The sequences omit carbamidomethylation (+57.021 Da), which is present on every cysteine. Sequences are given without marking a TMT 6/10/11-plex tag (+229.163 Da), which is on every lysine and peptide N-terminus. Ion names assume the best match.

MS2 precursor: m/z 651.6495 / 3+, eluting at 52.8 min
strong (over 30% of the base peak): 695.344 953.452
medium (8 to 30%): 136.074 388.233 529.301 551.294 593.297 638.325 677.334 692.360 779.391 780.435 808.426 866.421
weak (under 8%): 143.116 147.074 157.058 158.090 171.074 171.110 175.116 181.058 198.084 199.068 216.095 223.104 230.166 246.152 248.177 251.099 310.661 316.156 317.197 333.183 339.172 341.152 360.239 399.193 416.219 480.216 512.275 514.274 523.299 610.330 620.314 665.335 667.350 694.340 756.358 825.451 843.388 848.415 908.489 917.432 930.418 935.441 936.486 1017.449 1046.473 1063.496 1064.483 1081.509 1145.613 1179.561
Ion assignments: 175.116 is y_1, 246.152 is y_2, 333.183 is y_3, 480.216 is y_4, 593.297 is y_5, 756.358 is y_6, 843.388 is y_7, 930.418 is y_8, 1017.449 is y_9, 317.197 is b_1, 388.233 is b_2, 551.294 is b_3, 638.325 is b_4, 695.344 is b_5, 808.426 is b_6, 936.486 is b_7, 158.090 is y_1-NH3, 316.156 is y_3-NH3, 416.219 is y_4-CH4SO, 529.301 is y_5-CH4SO, 692.360 is y_6-CH4SO, 779.391 is y_7-CH4SO, 866.421 is y_8-CH4SO, 953.452 is y_9-CH4SO, 1081.509 is y_10-CH4SO, 620.314 is b_4-H2O, 677.334 is b_5-H2O, 1179.561 is b_10-H2O, 360.239 is a_2, 523.299 is a_3, 610.330 is a_4, 667.350 is a_5, 780.435 is a_6, 908.489 is a_7, 143.116 is internal-GL-CO, 171.110 is internal-GL, 198.084 is internal-QS-H2O, 216.095 is internal-QS, 223.104 is internal-YS-CO, 251.099 is internal-YS, 136.074 is imm Y, 230.166 is intact tag
Best hit: SAYSGLQSSSYLM[Oxidation]SAR
Confidence in the match: 99%
Formula: C80[13C]4H134N21[15N]O29S; Theoretical neutral mass: 1951.9512 Da; Explained intensity: 88%; Bonds covered: 15 of 15; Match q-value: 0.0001; Taxon: Mus musculus

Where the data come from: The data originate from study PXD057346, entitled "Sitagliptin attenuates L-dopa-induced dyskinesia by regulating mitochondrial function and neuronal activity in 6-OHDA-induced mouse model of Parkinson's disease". Material from Mus musculus was analysed. Recorded for this sample: run type: fraction series; material: striatum; mixed conditions: vehicle + L-dopa and sitagliptin + L-dopa; fraction: fraction 01. Proteins were subjected to digestion with trypsin. Mass spectrometer Orbitrap Exploris 240, fragmentation HCD.